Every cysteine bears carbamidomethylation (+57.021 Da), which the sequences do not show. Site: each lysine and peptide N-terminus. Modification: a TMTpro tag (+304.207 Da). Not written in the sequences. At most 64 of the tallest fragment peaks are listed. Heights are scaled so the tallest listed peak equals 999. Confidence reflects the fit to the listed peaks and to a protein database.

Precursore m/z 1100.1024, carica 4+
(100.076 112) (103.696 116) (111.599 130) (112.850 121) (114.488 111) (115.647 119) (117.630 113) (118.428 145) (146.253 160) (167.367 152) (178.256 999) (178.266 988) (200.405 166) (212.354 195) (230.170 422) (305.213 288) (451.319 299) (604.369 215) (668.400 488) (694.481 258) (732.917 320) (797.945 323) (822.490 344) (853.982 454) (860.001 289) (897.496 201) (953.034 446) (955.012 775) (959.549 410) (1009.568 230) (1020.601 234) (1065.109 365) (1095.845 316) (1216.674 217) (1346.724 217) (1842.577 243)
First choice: ENKNLQEEISDLTEQLGEGGKNVHELEK
Reliability: 90%
Modified residues: only the fixed ones; Elemental formula: C165[13C]28H318N42[15N]8O64; Theoretical neutral mass: 4396.3868 Da; Precursor error: -1.4 ppm; Measured neutral mass: 4396.380 Da; Residues the ladder does not order: E1-L5, E8-I9, L12-L16, G17-E18, G19-V23, E25-E27
Annotation: 305.213: cleaved tag, 451.319: y1, 604.369: b5^2, 668.400: b6^2, 732.917: b7^2, 822.490: y4, 853.982: b9^2, 860.001: y10^2, 897.496: b10^2, 953.034: y12^2, 955.012: b11^2, 959.549: y5, 1095.845: precursor-NH3^4

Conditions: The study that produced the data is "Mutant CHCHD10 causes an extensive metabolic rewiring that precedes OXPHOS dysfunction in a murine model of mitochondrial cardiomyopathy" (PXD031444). In terms of species, the sample is from Mus musculus. Recorded for this sample: material: heart. The proteins were cleaved with trypsin. The fragmentation method was HCD, and the measurements were made on Orbitrap Fusion Lumos.